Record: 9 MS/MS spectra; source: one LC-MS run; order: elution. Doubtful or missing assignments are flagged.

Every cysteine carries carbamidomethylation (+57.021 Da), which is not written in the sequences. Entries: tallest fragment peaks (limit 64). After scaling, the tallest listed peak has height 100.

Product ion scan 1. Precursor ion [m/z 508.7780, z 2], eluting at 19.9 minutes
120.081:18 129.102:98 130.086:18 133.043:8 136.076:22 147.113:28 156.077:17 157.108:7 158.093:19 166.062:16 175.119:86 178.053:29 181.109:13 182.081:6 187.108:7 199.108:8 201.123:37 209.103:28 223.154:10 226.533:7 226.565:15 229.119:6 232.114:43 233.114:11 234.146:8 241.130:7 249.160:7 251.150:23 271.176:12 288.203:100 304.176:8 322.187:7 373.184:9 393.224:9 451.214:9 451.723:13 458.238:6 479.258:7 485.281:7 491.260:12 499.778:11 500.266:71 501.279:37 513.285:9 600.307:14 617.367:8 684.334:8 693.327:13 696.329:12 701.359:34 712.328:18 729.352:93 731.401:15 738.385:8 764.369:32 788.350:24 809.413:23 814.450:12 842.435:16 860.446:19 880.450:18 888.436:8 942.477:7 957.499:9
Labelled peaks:
288.203,y2
729.352,b6
175.119,y1
500.266,precursor-NH3^2
701.359,a6
860.446,y7
158.093,y1-NH3
712.328,b6-NH3
842.435,b7
731.401,y6
600.307,b5
271.176,y2-NH3
617.367,y5
157.108,y1-H2O
Plausible peptides:
1. RENLSEIR (near certain, 99%)
Share of listed intensity explained: 39%
Order not shown by the fragments: L4-S5

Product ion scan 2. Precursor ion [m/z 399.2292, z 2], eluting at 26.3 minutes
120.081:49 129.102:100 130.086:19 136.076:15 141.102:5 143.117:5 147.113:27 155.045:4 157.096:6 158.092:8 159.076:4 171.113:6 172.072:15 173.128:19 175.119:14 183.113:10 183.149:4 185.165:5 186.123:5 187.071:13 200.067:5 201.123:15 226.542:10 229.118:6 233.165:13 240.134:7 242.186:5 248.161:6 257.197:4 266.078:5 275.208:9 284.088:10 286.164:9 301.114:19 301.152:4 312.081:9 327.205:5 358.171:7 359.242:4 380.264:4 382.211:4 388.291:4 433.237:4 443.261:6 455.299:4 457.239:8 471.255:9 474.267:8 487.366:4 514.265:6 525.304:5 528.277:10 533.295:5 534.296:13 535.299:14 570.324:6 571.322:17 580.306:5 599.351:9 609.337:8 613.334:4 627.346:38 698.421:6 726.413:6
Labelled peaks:
627.346,y7
187.071,y2-NH3
528.277,y6
471.255,y5
171.113,b2
242.186,a3
327.205,b4
143.117,a2
301.152,y3
Plausible peptides:
1. GIVGVAPNA (toss-up, 50%)
2. something unlisted (toss-up, 50%)

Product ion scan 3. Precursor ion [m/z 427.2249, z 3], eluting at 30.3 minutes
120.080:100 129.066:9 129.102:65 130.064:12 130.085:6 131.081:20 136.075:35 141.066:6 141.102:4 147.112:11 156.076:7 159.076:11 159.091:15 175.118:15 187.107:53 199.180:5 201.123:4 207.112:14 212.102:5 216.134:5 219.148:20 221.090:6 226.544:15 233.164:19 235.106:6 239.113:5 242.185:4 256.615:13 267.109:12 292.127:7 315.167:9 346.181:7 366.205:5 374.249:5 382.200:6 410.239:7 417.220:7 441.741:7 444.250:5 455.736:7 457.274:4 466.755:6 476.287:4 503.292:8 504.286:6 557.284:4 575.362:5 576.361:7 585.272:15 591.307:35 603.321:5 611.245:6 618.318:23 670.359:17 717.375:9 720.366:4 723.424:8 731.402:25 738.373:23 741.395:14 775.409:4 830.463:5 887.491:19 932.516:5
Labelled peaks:
129.102,y1-H2O
136.075,immonium Y
731.402,y6
618.318,y5
131.081,a2
887.491,y8
147.112,y1
159.076,b2
503.292,y4
292.127,internal-AYG
130.085,y1-NH3
141.066,b2-H2O
444.250,y8^2
830.463,y7
374.249,y3
212.102,b3-H2O
366.205,y6^2
Plausible peptides:
1. ASAYGVIDEARK (near certain, 99%)
Share of listed intensity explained: 31%
Order not shown by the fragments: A1-S2, A3-Y4, A10-R11

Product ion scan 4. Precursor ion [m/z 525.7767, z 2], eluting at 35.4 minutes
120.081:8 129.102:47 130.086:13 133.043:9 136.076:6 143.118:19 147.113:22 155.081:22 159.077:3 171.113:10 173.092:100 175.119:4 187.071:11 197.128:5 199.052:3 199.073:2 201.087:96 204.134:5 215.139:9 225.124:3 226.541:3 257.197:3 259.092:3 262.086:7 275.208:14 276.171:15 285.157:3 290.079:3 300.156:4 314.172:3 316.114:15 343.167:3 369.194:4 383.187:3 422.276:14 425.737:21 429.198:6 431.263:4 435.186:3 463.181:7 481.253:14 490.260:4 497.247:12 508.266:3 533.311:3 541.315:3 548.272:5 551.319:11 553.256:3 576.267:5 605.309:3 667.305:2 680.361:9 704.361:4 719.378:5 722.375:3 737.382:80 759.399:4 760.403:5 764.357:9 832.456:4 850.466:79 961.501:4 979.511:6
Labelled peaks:
173.092,a2
201.087,b2
737.382,y6
850.466,y7
129.102,y1-H2O
147.113,y1
425.737,y7^2
143.118,internal-LG-CO
316.114,internal-GEE
276.171,internal-FK
481.253,y8-H2O^2
422.276,y3
275.208,y2
130.086,y1-NH3
551.319,y4
187.071,internal-GE
171.113,internal-LG
680.361,y5
120.081,immonium F
463.181,internal-GEEF
429.198,internal-ELGE
979.511,y8
719.378,y6-H2O
300.156,internal-ELG
369.194,y6^2
961.501,y8-H2O
832.456,y7-H2O
490.260,y8^2
159.077,internal-GE-CO
533.311,y4-H2O
257.197,y2-H2O
314.172,b3
259.092,internal-EE
Plausible peptides:
1. AELGEEFKK (near certain, 99%)
Share of listed intensity explained: 81%
Order not shown by the fragments: none

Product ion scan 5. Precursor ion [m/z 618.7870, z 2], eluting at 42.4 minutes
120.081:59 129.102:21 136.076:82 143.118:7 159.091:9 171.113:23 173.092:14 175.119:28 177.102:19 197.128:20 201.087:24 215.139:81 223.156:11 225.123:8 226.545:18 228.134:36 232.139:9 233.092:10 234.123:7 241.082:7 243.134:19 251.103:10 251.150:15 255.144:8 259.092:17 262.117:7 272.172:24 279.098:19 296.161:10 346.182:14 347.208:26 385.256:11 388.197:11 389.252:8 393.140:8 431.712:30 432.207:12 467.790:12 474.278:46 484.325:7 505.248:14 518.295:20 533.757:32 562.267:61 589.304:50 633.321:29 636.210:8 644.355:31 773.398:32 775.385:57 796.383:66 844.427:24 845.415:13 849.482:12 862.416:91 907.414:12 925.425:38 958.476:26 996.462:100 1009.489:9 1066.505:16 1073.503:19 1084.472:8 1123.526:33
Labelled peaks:
136.076,immonium Y
773.398,y6
644.355,y5
175.119,y1
958.476,y8
272.172,y2
844.427,y7
279.098,b2
1073.503,y9
385.256,y3
251.103,a2
393.140,b3
255.144,y2-NH3
484.325,y4
Plausible peptides:
1. YDNAECVLPR (near certain, 99%)
Share of listed intensity explained: 21%
Order not shown by the fragments: none

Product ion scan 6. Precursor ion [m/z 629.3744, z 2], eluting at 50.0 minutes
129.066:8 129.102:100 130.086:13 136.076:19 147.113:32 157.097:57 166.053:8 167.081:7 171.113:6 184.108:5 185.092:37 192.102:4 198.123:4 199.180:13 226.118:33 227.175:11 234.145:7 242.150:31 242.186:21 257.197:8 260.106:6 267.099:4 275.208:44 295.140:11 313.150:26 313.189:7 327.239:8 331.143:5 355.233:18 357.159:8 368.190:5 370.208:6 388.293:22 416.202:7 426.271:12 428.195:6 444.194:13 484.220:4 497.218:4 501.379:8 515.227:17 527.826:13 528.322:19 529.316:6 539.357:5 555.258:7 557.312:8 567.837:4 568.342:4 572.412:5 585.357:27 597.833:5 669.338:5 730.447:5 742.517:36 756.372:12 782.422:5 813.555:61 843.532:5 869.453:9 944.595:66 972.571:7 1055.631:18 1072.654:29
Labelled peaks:
129.102,y1-H2O
944.595,y9
813.555,y8
157.097,a2
275.208,y2
185.092,b2
742.517,y7
226.118,internal-PQ
147.113,y1
242.150,internal-ALG
1072.654,y10
585.357,y11^2
313.150,b3
388.293,y3
242.186,internal-IK
528.322,y10-NH3^2
1055.631,y10-NH3
355.233,internal-LGAI
515.227,b5
130.086,y1-NH3
444.194,b4
199.180,internal-II-CO
756.372,b8
227.175,internal-II
295.140,b3-H2O
869.453,b9
357.159,internal-PQM
129.066,internal-GA
501.379,y4
257.197,y2-H2O
167.081,b2-H2O
313.189,internal-ALGA
428.195,internal-PQMA
260.106,internal-QM
171.113,internal-LG
331.143,internal-QMA
572.412,y5
198.123,internal-PQ-CO
497.218,b5-H2O
Plausible peptides:
1. SPQMALGAIIKK with an M+1 precursor (near certain, 99%)
Share of listed intensity explained: 84%
Order not shown by the fragments: L6-G7

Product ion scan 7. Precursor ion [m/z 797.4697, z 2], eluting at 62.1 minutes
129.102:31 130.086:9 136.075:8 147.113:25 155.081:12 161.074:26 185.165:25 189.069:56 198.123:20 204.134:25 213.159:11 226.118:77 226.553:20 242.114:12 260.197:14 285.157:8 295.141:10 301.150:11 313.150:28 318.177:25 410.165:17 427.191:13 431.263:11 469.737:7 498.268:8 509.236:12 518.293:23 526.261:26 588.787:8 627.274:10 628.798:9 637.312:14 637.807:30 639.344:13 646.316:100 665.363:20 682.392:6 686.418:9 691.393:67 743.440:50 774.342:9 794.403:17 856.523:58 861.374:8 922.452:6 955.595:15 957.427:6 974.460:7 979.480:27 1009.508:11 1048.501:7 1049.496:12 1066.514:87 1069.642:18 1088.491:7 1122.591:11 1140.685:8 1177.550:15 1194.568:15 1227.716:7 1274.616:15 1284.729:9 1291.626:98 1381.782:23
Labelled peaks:
691.393,y15^2
856.523,y9
743.440,y8
129.102,y1-H2O
313.150,internal-PGSA
526.261,internal-PGSANV
185.165,a2
147.113,y1
1381.782,y15
1069.642,y11
955.595,y10
260.197,y2
427.191,internal-PGSAN
639.344,b7
242.114,internal-PGS
213.159,b2
130.086,y1-NH3
1284.729,y14
686.418,y7
285.157,internal-ANV
1140.685,y12
1227.716,y13
682.392,y15-H2O^2
Plausible peptides:
1. IVPGSANVIGGQGAIIK (near certain, 99%)
Share of listed intensity explained: 35%
Order not shown by the fragments: I1-V2, G11-I15

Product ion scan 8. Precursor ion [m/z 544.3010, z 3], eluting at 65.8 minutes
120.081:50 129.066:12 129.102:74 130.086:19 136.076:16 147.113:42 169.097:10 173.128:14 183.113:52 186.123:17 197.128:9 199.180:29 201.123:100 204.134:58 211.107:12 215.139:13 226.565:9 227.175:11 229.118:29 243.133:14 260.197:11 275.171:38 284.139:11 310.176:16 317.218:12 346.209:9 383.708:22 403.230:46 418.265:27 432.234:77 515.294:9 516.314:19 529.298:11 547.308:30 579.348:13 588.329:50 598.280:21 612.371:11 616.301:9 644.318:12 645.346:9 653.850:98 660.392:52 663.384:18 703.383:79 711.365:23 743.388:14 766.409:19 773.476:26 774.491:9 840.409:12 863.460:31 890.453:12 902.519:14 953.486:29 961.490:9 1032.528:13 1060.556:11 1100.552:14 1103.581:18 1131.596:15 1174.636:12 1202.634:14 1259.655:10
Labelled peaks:
201.123,y4-NH3^2
129.102,y1-H2O
660.392,y6
147.113,y1
547.308,y5
953.486,b8-H2O
418.265,y4
773.476,y7
711.365,b6-H2O
598.280,b5-H2O
130.086,y1-NH3
902.519,y8
317.218,y3
840.409,b7-H2O
529.298,y5-H2O
260.197,y2
Plausible peptides:
1. EQKTEIEILETGLK (near certain, 99%)
Share of listed intensity explained: 31%
Order not shown by the fragments: E1-I6

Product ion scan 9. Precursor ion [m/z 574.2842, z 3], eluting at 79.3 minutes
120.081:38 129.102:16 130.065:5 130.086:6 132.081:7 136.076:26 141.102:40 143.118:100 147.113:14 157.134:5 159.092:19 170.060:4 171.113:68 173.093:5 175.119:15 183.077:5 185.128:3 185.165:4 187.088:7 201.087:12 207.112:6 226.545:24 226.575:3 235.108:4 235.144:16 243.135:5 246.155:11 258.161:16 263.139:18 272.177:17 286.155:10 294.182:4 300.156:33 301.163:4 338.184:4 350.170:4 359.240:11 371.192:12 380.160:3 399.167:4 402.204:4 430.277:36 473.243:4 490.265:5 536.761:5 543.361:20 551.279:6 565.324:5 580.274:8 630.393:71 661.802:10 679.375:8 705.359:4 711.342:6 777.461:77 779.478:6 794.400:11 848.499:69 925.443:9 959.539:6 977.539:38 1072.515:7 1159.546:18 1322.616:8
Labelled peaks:
120.081,immonium F
136.076,immonium Y
159.092,immonium W
1159.546,y10
272.177,a2
129.102,y1-H2O
147.113,y1
794.400,y7
661.802,y11^2
925.443,y8
1322.616,y11
679.375,y6
580.274,y10^2
1072.515,y9
551.279,y5
130.086,y1-NH3
711.342,y12^2
536.761,y9^2
294.182,y2
350.170,internal-VYS
Plausible peptides:
1. IWVYSFMDKGEAFK (near certain, 99%)
Share of listed intensity explained: 23%
Order not shown by the fragments: I1-W2, G10-A12

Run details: Species of origin: Fervidobacterium pennivorans DSM 9078. Experimental condition: strain: DSM 9078; genome: CP003260. Protein digestion was performed with trypsin. Tandem mass spectra were obtained on Orbitrap Exploris 480.